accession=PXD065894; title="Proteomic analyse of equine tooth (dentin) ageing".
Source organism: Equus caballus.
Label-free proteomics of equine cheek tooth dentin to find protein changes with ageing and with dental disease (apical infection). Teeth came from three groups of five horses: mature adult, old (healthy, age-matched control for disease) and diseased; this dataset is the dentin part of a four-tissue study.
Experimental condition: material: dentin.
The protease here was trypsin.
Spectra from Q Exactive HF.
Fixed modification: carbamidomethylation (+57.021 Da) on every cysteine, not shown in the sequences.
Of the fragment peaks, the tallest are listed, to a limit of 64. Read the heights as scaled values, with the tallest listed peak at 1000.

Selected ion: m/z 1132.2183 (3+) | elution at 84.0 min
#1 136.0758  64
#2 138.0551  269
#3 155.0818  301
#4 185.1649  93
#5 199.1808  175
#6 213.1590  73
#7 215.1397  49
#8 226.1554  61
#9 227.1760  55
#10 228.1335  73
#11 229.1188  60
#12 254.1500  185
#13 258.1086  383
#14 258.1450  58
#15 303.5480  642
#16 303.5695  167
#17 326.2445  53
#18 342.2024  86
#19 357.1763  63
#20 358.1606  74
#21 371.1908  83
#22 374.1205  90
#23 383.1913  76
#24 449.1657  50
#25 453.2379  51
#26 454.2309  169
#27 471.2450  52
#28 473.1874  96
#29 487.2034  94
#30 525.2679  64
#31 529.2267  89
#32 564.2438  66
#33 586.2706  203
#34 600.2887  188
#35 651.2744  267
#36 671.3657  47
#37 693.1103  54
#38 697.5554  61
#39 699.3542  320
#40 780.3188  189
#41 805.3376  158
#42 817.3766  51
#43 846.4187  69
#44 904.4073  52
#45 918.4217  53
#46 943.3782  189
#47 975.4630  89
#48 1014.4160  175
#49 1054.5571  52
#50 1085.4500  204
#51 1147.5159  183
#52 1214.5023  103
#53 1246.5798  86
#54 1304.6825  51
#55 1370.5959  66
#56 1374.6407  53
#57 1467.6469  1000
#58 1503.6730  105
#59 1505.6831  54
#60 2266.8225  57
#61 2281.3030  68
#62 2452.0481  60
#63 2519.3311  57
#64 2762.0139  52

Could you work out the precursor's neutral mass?
3393.633 Da = 3 × (m/z − 1.00728).

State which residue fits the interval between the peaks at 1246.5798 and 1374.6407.
The residue mass of glutamine (Q) is 128.0586, which matches the gap of 128.0609.

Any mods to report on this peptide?
Yes; deamidation on Q21.

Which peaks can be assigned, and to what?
[(136.0758, "immonium Y"), (155.0818, "internal-PG"), (185.1649, "internal-LV-CO"), (199.1808, "a2"), (213.1590, "internal-LV"), (227.1760, "b2"), (228.1335, "internal-VQ"), (229.1188, "internal-LD"), (254.1500, "internal-VPG"), (258.1086, "internal-QE"), (258.1450, "y2-NH3"), (326.2445, "internal-LVI"), (342.2024, "b3"), (357.1763, "internal-VQE"), (358.1606, "internal-LDE"), (371.1908, "internal-QEL"), (374.1205, "internal-DEE"), (383.1913, "internal-PGVQ(deam)"), (449.1657, "internal-FEGD"), (453.2379, "b4-H2O"), (454.2309, "internal-PGVQ(deam)A"), (471.2450, "b4"), (473.1874, "internal-DEEV"), (487.2034, "internal-LDEE"), (525.2679, "internal-PGVQ(deam)AA"), (564.2438, "y4"), (600.2887, "b5"), (651.2744, "y5"), (699.3542, "b6"), (780.3188, "y6"), (846.4187, "b7"), (943.3782, "y7"), (975.4630, "b8"), (1014.4160, "y8"), (1085.4500, "y9"), (1147.5159, "b10"), (1214.5023, "y10"), (1246.5798, "b11"), (1370.5959, "y12"), (1374.6407, "b12"), (1467.6469, "y13"), (1503.6730, "b13")]

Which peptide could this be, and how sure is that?
1. ILDEEVFEGDVQELVIVPGVQ(deam)AAYESCEQK (very strong)

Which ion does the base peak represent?
The annotation at m/z 1467.6469 is y13, which stands for the last 13 residues (PGVQAAYESCEQK), charge 1+.

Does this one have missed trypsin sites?
None were missed.